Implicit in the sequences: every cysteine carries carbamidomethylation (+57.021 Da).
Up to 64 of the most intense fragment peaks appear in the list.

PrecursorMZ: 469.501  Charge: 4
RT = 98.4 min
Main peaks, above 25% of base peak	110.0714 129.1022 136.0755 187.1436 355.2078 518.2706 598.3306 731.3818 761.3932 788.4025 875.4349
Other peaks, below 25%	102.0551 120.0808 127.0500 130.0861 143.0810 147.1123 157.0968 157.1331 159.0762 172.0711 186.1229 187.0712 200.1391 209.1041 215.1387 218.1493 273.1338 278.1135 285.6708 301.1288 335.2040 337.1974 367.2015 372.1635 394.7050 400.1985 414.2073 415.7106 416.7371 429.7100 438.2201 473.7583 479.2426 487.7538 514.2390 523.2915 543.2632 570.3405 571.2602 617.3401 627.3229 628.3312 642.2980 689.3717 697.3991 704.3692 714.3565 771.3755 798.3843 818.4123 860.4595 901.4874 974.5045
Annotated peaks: 102.0551 [immonium E], 110.0714 [immonium H], 129.1022 [a2], 130.0861 [y1-NH3], 136.0755 [immonium Y], 147.1123 [y1], 157.0968 [b2], 159.0762 [int GE-CO], 172.0711 [int GN], 187.0712 [int GE], 200.1391 [y2-H2O], 209.1041 [int HA], 218.1493 [y2], 273.1338 [int YH-CO], 278.1135 [int YN], 301.1288 [int YH], 337.1974 [y3-H2O], 355.2078 [y3], 372.1635 [int YHA], 394.7050 [y7^2], 400.1985 [int VYH], 414.2073 [int GEAR], 479.2426 [b9-NH3^2], 487.7538 [b9^2], 514.2390 [int NVYH], 518.2706 [y4], 617.3401 [y5], 697.3991 [b7], 714.3565 [y6-NH3], 731.3818 [y6], 771.3755 [y7-NH3], 788.4025 [y7], 860.4595 [b8], 901.4874 [y8], 974.5045 [b9]
Best match: VGEARALYNIGNVYHAK
Posterior probability: 50%
Not ruled out: VGEARALYNLGNVYHAK (50%)
I/L variants: identical fragment masses.
Neutral mass: 1873.975 Da

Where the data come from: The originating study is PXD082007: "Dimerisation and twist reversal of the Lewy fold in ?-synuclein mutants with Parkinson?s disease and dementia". Taxonomy: Homo sapiens. Recorded for this sample: material: brain; extract: sarkosyl-insoluble fraction; method: label-free LC-MS/MS, Q Exactive Plus. The enzyme used for digestion was trypsin. Note that fragmentation was by HCD.